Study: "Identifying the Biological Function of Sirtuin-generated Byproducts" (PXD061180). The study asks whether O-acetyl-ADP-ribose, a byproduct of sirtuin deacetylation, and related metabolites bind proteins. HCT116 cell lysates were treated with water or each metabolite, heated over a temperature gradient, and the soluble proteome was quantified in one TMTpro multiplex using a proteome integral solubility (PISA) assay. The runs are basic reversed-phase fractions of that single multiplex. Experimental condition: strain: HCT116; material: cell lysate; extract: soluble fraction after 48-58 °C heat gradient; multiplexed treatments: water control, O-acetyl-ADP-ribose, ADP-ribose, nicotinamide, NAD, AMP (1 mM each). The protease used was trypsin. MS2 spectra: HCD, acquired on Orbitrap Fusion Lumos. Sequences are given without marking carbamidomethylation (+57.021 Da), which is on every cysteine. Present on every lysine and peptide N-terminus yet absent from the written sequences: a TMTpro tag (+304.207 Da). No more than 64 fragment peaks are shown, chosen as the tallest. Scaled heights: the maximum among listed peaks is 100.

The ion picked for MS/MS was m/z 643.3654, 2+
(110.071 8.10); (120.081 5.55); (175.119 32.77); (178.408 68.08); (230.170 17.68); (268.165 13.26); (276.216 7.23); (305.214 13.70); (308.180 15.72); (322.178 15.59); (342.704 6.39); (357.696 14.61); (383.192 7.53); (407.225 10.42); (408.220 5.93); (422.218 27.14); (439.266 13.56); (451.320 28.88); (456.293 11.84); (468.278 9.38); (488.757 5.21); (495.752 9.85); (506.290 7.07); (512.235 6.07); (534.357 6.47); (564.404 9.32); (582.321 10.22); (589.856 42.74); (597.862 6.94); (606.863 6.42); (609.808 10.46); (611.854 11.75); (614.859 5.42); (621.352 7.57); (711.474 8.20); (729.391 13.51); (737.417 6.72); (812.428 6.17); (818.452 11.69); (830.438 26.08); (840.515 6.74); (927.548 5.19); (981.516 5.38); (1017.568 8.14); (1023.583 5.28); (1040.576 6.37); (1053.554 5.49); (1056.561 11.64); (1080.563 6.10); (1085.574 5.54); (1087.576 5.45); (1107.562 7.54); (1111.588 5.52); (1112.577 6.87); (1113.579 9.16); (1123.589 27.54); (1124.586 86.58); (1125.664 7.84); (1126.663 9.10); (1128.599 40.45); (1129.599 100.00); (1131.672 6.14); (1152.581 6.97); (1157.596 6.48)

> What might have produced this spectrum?
YNFTPLAR, 0.99

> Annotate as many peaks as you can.
120.081,immonium F
175.119,y1
305.214,intact tag
439.266,y4-NH3
456.293,y4
468.278,b1
582.321,b2
729.391,b3
812.428,b4-H2O
818.452,y7
830.438,b4
1040.576,b6

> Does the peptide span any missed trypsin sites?
None.